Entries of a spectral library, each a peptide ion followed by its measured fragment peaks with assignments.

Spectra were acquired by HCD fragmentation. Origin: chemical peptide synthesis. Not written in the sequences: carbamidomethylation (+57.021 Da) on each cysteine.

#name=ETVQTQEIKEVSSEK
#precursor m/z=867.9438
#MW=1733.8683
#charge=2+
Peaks
129.10,0.170 <y1-H2O>;
147.11,0.131 <y1>;
213.09,0.112 <b2-H2O>;
228.13,0.056 <internal VQ>;
231.10,0.091 <b2>;
244.17,0.056;
276.16,0.052 <y2>;
294.14,0.070;
312.16,0.137 <b3-H2O>;
329.18,0.063 <internal TVQ>;
363.19,0.091 <y3>;
440.22,0.046 <b4-H2O>;
450.22,0.218 <y4>;
458.23,0.048 <b4>;
541.26,0.066 <b5-H2O>;
549.29,0.088 <y5>;
639.33,0.080 <y11++>;
678.33,0.130 <y6>;
685.35,0.041;
694.36,0.070 <y12-H2O++>;
694.85,0.163 <y12-NH3++>;
703.36,0.196 <y12++>;
744.39,0.042;
752.90,0.313 <y13++>;
803.43,0.113 <y14++>;
806.43,0.158 <y7>;
813.82,0.097;
813.91,0.063;
835.93,0.269;
849.93,0.105;
850.43,0.121;
858.94,1.000 <precursor-H2O++>;
859.93,0.085;
919.51,0.144 <y8>;
1048.55,0.172 <y9>;
1176.61,0.183 <y10>;
1186.60,0.067 <b10>;
1277.66,0.360 <y11>;
1285.67,0.067 <b11>;
1405.72,0.130 <y12>
$$$$
Reliability: high, 99%